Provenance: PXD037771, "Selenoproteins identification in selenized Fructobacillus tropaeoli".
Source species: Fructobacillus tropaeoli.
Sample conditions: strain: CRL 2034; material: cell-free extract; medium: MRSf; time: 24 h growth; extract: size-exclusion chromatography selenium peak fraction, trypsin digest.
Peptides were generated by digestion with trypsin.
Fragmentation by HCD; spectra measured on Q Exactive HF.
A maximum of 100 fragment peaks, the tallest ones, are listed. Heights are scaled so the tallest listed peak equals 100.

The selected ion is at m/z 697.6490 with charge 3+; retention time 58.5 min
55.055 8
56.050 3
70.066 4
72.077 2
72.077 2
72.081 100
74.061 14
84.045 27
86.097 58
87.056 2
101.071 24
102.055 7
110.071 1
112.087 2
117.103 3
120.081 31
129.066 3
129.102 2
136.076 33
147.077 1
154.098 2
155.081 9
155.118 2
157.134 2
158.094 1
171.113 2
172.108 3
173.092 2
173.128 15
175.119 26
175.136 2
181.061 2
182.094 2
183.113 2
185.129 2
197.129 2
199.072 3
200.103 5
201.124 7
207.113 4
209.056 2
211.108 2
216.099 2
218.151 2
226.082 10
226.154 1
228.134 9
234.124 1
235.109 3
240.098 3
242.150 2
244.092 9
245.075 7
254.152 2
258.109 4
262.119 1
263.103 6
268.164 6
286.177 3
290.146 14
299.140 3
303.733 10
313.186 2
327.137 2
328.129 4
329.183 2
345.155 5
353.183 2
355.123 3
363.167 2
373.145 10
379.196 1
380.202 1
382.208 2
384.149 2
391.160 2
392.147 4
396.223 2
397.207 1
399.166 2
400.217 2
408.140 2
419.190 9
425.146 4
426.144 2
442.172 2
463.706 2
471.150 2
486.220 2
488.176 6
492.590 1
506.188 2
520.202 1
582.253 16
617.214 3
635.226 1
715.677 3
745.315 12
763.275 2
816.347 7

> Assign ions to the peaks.
  175.119 y1
  290.146 y2
  419.190 y3
  582.253 y4
  745.315 y5
  816.347 y6
  244.092 b2
  391.160 b3
  506.188 b4
  635.226 b5
  158.094 y1-NH3
  463.706 y7-H2O++
  226.082 b2-H2O
  373.145 b3-H2O
  488.176 b4-H2O
  617.214 b5-H2O
  102.055 a1
  216.099 a2
  363.167 a3
  155.081 internal AT-H2O
  157.134 internal LA-CO
  172.108 internal QA-CO
  173.092 internal AT
  173.128 internal TV-CO
  183.113 internal TV-H2O
  185.129 internal LA
  200.103 internal QA
  201.124 internal TV
  207.113 internal AY-CO
  228.134 internal VQ
  234.124 internal NF-CO
  235.109 internal AY
  240.098 internal EQ-H2O
  242.150 internal QL
  245.075 internal DE
  258.109 internal EQ
  262.119 internal NF
  263.103 internal FD
  268.164 internal LAT-H2O
  286.177 internal LAT
  313.186 internal QLA
  329.183 internal TVQ
  392.147 internal FDE
  400.217 internal ATVQ
  408.140 internal YED
  486.220 internal DEQL
  520.202 internal FDEQ
  72.081 Imm-V
  74.061 Imm-T
  84.045 Imm-E-H2O
  86.097 Imm-L/I
  87.056 Imm-N
  101.071 Imm-Q
  112.087 Imm-R-NH3
  120.081 Imm-F
  136.076 Imm-Y

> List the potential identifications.
ENFDEQLATVQAYYEDR
Probability: 0.99
Competing matches: nothing close

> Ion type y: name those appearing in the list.
y1, y2, y3, y4, y5 and y6.

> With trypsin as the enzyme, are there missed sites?
Missed cleavages: none.